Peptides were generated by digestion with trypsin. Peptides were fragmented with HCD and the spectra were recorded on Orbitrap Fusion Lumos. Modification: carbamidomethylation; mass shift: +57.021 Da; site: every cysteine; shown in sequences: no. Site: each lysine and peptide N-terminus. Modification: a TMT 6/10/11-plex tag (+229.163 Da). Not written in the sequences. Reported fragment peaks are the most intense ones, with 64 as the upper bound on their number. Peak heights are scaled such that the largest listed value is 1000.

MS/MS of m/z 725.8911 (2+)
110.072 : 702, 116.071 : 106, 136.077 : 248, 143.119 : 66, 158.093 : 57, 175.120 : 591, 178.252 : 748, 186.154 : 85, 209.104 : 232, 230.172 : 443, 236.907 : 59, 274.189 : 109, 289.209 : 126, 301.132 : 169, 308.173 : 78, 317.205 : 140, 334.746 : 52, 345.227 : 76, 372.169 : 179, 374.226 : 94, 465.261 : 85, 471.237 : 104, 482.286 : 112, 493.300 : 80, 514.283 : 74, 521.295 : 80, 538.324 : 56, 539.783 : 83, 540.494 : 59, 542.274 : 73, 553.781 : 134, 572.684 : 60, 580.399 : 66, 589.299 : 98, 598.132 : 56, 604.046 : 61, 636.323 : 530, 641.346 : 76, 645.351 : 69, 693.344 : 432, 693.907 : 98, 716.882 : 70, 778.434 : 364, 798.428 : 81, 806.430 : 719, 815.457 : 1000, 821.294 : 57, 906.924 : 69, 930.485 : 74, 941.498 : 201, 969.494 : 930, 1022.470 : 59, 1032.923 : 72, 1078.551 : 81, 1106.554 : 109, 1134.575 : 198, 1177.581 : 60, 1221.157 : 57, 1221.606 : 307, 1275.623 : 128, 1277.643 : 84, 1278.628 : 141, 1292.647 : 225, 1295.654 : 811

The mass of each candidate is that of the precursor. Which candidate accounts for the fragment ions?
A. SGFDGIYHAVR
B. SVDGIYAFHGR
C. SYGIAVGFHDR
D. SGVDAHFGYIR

A - SGFDGIYHAVR. Matched b and y ion counts: 19 for A, 3 for B, 3 for C and 4 for D.

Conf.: firm, 99%
Fragment ions: {"y7": 815.457, "b7": 969.494, "b6": 806.430, "imm. H": 110.072, "y1": 175.120, "b4": 636.323, "cleaved tag": 230.172, "b5": 693.344, "a6": 778.434, "imm. Y": 136.077, "internal-HA": 209.104, "a7": 941.498, "y10": 1134.575, "internal-YHA": 372.169, "internal-YH": 301.132, "b1": 317.205, "b8++": 553.781, "a1": 289.209, "y4": 482.286, "y2": 274.189, "b8": 1106.554, "internal-GIYH": 471.237, "b9++": 589.299, "b2": 374.226, "y4-NH3": 465.261, "y7-NH3": 798.428, "b3": 521.295, "a3": 493.300, "internal-HAV": 308.173, "y3": 345.227, "y8": 930.485, "prec-H2O++": 716.882, "y5": 645.351, "b9": 1177.581, "y1-NH3": 158.093}